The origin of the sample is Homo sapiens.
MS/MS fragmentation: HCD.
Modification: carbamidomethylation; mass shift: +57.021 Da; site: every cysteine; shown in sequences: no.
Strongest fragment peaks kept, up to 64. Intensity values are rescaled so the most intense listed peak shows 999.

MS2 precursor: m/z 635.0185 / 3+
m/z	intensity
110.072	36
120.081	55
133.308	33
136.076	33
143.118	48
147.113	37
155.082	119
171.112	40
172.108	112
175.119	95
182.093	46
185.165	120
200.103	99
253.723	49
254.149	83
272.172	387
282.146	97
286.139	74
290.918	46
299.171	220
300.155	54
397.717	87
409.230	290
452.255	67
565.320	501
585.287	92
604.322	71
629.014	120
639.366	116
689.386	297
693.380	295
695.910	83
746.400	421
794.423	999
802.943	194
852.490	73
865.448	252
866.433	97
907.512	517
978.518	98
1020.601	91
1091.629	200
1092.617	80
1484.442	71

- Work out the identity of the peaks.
    110.072 H immonium
  143.118 internal-AV-CO
  171.112 internal-AV
  172.108 a2
  175.119 y1
  182.093 b2-H2O
  200.103 b2
  272.172 y2
  282.146 b3-NH3
  286.139 internal-LDG
  299.171 b3
  300.155 internal-LDA
  397.717 y7 2+
  409.230 y3
  565.320 y5
  629.014 precursor-H2O 3+
  693.380 y6
  746.400 y14 2+
  794.423 y7
  802.943 y15 2+
  865.448 b9-H2O
  866.433 b9-NH3
  907.512 y8
  978.518 b10-H2O
  1020.601 y9
  1091.629 y10

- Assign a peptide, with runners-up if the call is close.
  #1 QAVLDGLDALLTQGVHPR: 0.99

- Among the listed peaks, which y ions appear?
  y1, y2, y3, y5, y6, y7, y8, y9, y10, y14 and y15.

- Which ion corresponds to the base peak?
  mz=794.423; ion=y7; description=the last 7 residues (TQGVHPR), charge 1+

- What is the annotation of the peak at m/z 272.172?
  The ion at m/z 272.172 is y2, corresponding to the last 2 residues (PR), charge 1+.